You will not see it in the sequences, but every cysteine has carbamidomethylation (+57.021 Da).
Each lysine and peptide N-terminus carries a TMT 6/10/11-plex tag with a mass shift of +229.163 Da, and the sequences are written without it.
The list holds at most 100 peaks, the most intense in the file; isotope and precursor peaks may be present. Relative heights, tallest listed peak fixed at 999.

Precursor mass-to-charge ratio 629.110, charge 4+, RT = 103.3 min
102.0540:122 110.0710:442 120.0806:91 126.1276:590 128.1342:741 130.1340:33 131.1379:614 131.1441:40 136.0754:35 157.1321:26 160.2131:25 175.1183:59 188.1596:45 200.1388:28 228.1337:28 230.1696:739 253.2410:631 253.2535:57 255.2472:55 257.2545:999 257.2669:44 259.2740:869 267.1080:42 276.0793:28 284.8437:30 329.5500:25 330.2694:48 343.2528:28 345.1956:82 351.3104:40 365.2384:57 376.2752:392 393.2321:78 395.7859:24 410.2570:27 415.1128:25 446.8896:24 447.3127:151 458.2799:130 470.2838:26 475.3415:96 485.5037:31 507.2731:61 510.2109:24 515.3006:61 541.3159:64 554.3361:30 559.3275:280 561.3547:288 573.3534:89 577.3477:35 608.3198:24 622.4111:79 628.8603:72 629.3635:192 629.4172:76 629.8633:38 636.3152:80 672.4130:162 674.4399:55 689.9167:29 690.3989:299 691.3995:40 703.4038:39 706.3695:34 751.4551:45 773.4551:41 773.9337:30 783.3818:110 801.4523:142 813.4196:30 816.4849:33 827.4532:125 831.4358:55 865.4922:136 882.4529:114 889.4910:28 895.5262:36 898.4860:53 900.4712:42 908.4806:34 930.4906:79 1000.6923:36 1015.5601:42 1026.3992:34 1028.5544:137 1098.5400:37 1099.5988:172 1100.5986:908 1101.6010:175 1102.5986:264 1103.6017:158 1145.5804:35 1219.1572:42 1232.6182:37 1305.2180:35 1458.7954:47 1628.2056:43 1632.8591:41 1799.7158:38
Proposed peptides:
1) DLTIEETNKLAHENAK | 99%
Mods: only the fixed ones
Theoretical neutral mass: 2512.4106 Da
Bond coverage: 13 of 15
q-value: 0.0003
Assigned peaks:
ion	m/z
y1	376.2752
y2	447.3127
y3	561.3547
y4	690.3989
y5	827.4532
y6	898.4860
b1	345.1956
b2	458.2799
b3	559.3275
b4	672.4130
b5	801.4523
b6	930.4906
b8	1145.5804
b3-H2O	541.3159
a5	773.4551
internal-TNK	573.3534
immonium E	102.0540
immonium H	110.0710
intact tag	230.1696
reporter	126.1276
reporter	128.1342
reporter	130.1340
reporter	131.1379
reporter	131.1441
y4 isotope	691.3995

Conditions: Sample from Mytilus galloprovincialis. Conditions of this sample: run type: fraction series; material: gills; mixed conditions: control, solvent control (acetone) and TDCPP 10 µg/L at 7 and 28 days; extract: high pH reversed-phase peptide fraction; fraction: fraction 4. Digestion: trypsin. The data come from LTQ Orbitrap Elite.